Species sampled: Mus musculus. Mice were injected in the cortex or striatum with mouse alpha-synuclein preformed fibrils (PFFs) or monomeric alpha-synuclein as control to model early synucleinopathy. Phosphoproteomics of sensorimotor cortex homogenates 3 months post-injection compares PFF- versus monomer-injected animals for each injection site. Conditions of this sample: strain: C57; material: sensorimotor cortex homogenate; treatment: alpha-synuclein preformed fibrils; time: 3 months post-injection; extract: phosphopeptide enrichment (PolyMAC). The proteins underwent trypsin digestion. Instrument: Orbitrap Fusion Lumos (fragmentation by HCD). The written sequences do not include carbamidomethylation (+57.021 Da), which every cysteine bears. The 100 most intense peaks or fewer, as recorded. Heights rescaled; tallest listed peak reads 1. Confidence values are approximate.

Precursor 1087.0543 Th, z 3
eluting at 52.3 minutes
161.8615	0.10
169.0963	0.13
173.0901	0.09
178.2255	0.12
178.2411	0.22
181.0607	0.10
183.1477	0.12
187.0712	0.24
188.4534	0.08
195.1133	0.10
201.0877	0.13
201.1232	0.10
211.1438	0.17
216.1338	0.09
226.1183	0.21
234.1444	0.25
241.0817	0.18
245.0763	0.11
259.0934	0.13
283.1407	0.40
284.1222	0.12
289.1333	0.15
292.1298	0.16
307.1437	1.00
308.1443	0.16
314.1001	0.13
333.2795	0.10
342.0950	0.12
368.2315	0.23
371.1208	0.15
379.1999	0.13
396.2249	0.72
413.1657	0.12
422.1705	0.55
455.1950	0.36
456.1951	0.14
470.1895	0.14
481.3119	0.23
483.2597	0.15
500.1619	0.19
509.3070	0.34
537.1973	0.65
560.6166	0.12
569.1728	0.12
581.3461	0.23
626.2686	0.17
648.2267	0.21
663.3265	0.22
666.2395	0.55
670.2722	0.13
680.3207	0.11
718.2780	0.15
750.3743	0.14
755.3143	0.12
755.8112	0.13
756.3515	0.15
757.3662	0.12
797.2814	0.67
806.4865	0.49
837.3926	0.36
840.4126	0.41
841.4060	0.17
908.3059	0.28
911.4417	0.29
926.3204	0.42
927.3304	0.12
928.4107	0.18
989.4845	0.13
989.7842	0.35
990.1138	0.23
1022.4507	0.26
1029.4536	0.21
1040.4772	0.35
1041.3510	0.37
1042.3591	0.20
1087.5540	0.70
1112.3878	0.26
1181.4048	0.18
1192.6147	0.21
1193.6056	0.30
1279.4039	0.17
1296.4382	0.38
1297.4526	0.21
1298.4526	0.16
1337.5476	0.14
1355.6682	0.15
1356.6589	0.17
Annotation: y2 307.1437, y3 422.1705, y4 537.1973, y5 666.2395, y6 797.2814, y7 926.3204, y8 1041.3510, y9 1112.3878, b2 211.1438, b4 396.2249, b5 509.3070, b8 840.4126, b9 911.4417, y2-H2O 289.1333, y5-H2O 648.2267, y7-H2O 908.3059, y10-H3PO4 1181.4048, y11-H3PO4 1296.4382, b4-NH3 379.1999, a2 183.1477, a4 368.2315, a5 481.3119, int(PA) 169.0963, int(AE-CO) 173.0901, int(DA) 187.0712, int(AE) 201.0877, int(IS) 201.1232, int(EE-H2O) 241.0817, int(ED) 245.0763, int(EE) 259.0934, int(PAN) 283.1407, int(PANIS) 483.2597, y2 isotope 308.1443, y7 isotope 927.3304, y8 isotope 1042.3591, y11-H3PO4 isotope 1297.4526, y11-H3PO4 2nd isotope 1298.4526
Proposed sequence: LPANISEDAEEGEVS(ph)DEDS(ph)ADEMEDDCK 99%
Modifications: phosphorylation on S15 and phosphorylation on S19
Calculated mass: 3258.1303 Da
Matched intensity: 53%
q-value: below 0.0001
Source protein: 1-phosphatidylinositol 4,5-bisphosphate phosphodiesterase eta-2 (Plch2, A2AP18)
Location: 547-574
Organism: Mus musculus
Neutral mass: 3258.141 Da
Stretches of unproven order: L1-P2, A3-N4, S6-D8, E10-S19, C27-K28